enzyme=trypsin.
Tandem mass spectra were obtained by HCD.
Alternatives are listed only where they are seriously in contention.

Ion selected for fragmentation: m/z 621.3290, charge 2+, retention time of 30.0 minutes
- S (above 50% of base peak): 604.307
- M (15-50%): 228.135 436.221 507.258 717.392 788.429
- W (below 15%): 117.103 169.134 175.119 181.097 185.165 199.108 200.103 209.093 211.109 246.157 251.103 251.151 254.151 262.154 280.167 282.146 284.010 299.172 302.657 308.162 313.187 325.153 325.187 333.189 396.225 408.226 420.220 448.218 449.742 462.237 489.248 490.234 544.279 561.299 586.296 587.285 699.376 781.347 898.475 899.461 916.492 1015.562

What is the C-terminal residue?
Arginine, R.

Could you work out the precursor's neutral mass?
1240.643 Da, calculated as (m/z − 1.00728) × 2.

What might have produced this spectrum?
{"EPVQALPSSASR": "99%"}

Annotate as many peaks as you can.
y6 604.307
y5 507.258
y8 788.429
b4-18 436.221
y7 717.392
int VQ 228.135
int PVQ 325.187
y9 916.492
int VQA 299.172
y1 175.119
y3 333.189
y9-17 899.461
y6-18 586.296
y10 1015.562
b2-18 209.093
y5-18 489.248
y6-17 587.285
y6(2+) 302.657
y9-18(2+) 449.742
y4 420.220
int QAL 313.187
a2 199.108
y9-18 898.475
int QA 200.103
b3-18 308.162
y7-18 699.376
int PVQA 396.225
y2 262.154

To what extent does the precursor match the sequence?
With a calculated m/z of 621.3279, the error comes to +1.8 ppm.

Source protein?
RNA polymerase II elongation factor ELL3 (ELL3, Q9HB65), residues 199 to 210.